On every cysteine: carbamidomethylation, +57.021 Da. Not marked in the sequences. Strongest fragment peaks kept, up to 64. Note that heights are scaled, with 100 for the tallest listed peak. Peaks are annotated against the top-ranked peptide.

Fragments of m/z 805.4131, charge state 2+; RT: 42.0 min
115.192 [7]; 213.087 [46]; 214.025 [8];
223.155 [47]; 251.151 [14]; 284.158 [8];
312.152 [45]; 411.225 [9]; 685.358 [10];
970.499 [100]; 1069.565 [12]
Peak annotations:
int. PDVV 411.225
y7 685.358
y10 970.499
y11 1069.565
Suggested sequence: GTAPDVVPSTPAPASSR
Certainty: toss-up, 60%
Alternatives: none in contention
Observed mass: 1608.812 Da

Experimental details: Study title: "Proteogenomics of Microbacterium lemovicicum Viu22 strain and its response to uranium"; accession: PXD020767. The biological source of the sample is Microbacterium sp. LEw-1055. Recorded for this sample: strain: Viu22. Protease used: trypsin. The measurements were made on Q Exactive HF.